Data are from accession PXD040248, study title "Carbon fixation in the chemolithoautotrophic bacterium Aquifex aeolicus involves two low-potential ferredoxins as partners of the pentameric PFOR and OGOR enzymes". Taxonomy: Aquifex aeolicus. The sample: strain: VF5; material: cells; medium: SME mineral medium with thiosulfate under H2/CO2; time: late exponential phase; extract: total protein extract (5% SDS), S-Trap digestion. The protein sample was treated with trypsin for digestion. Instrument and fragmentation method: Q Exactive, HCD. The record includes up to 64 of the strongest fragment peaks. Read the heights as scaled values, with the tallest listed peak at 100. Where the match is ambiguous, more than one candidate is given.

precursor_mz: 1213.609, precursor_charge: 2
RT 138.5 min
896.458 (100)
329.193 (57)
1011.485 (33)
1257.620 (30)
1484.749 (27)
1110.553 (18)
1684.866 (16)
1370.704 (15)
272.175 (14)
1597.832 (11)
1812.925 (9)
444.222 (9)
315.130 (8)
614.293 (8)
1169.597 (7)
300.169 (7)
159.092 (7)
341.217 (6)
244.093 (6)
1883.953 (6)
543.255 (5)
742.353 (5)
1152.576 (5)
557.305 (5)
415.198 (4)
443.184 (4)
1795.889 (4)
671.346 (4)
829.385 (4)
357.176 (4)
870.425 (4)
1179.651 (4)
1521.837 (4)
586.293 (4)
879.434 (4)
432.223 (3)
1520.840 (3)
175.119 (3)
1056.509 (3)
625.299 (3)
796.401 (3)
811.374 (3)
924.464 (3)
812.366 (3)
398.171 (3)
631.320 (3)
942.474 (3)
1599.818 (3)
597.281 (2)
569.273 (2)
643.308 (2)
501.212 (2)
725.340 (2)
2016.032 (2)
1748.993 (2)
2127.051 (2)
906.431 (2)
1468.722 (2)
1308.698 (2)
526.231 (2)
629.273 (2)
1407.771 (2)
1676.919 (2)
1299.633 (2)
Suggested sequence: WIDQAQSLNLFVDPQNIDGPR
Confidence in the match: near certain, 99%
Calculated mass: 2425.2026 Da | Cleavages seen: 18 of 20 | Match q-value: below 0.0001 | Protein: Ribonucleoside-diphosphate reductase subunit alpha (nrdA, O66503) | Residues: 746-766 | Taxon: Aquifex aeolicus | Neutral mass: 2425.203 Da | Order taken from the database: W1-I2, P14-Q15
Assignments:
imm W	159.092
y1+	175.119
internal-DQ	244.093
y2+	272.175
b2+	300.169
internal-DQA	315.130
y3+	329.193
internal-IDQ	357.176
b3+	415.198
y4+	444.222
b4-NH3+	526.231
b4+	543.255
y5+	557.305
b5+	614.293
y6+	671.346
b6+	742.353
b7-H2O+	811.374
b7+	829.385
y8-NH3+	879.434
y8+	896.458
b8-H2O+	924.464
b8+	942.474
y9+	1011.485
b9+	1056.509
y10+	1110.553
b10-NH3+	1152.576
b10+	1169.597
y11+	1257.620
b11-NH3+	1299.633
y12+	1370.704
y13+	1484.749
y14+	1597.832
y15+	1684.866
y16-NH3+	1795.889
y16+	1812.925
y17+	1883.953
y19+	2127.051
Likely co-fragmented peptide: EYGSEIAGVIVEPIAGNMGVVPPK, 2+, precursor 1213.63. Ions: y3+ 341.217, y12+ 1179.651, y13+ 1308.698, y14+ 1407.771, y15+ 1520.840